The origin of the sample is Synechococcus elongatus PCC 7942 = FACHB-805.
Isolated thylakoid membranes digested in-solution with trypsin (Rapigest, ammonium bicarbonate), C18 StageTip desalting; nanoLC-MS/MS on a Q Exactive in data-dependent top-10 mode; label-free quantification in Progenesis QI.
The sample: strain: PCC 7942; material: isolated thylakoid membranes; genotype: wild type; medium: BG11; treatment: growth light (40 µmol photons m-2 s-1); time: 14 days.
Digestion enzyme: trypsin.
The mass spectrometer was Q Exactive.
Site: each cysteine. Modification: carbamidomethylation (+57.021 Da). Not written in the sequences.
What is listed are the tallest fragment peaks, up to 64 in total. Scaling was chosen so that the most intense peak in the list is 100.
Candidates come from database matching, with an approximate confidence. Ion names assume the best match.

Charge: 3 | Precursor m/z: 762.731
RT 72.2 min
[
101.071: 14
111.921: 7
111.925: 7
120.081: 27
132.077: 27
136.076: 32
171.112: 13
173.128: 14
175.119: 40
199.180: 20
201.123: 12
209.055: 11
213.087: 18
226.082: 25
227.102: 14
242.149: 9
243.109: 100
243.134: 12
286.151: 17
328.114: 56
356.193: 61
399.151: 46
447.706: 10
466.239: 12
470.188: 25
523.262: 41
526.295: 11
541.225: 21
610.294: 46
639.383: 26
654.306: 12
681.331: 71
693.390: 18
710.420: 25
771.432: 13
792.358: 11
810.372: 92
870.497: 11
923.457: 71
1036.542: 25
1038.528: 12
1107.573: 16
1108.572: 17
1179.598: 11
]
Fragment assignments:
101.071 imm. Q
136.076 imm. Y
171.112 int LG
175.119 y1
213.087 int PD
226.082 b2-NH3
242.149 int QL
243.109 b2
243.134 int LE
286.151 y2-NH3
328.114 int PDD
356.193 b3
399.151 int APDD
466.239 y3
470.188 int PDDAA
523.262 y4
526.295 b5
541.225 int PDDAAA
610.294 y5
639.383 b6
681.331 y6
693.390 b7-NH3
710.420 b7
792.358 y7-H2O
810.372 y7
923.457 y8
1036.542 y9
1107.573 y10
1108.572 b11
1179.598 b12
Likeliest peptide: NQLLGLAPDDAAALLEASGYQR
Assignment confidence: almost certain
Modifications: none; Chemical formula: C99H160N28O34; Intensity explained: 83%; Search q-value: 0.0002; Order not shown by the fragments: N1-Q2, L4-G5, P8-A11, Y20-Q21